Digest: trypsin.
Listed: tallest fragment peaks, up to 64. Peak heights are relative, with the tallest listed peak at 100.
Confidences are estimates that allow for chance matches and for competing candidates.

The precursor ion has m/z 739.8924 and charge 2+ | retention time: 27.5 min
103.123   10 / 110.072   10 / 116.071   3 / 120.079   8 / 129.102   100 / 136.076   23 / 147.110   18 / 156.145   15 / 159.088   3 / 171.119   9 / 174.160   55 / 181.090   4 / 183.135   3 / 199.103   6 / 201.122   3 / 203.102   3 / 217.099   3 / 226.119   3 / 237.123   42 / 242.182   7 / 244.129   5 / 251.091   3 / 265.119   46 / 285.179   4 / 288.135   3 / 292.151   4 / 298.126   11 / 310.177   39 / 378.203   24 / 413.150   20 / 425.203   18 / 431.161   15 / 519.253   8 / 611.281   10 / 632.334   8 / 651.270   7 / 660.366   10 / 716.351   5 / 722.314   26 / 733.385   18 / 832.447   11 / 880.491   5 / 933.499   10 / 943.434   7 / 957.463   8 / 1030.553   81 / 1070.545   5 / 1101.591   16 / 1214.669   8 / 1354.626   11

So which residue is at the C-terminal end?
The residue is lysine (K).

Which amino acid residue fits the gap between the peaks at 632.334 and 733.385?
The peaks are 101.051 apart, matching threonine (T) with residue mass 101.048.

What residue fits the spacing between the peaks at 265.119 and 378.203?
Gap of 113.084 observed, consistent with residue mass 113.084 for leucine or isoleucine (L/I).

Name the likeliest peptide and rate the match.
  TYLAPTVTLNNGSK - highly likely, 90%

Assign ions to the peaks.
519.25  y5
632.33  y6
733.39  y7
832.45  y8
933.50  y9
1030.55  y10
1101.59  y11
1214.67  y12
265.12  b2
378.20  b3
129.10  y1-H2O
716.35  y7-NH3
237.12  a2
136.08  Y immonium

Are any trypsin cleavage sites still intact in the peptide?
The peptide contains none.

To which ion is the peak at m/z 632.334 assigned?
You are looking at y6 at m/z 632.334, which corresponds to the last 6 residues (LNNGSK), charge 1+.

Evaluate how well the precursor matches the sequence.
Expected m/z 739.8961; deviation -5.0 ppm.

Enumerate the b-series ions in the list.
b2 and b3.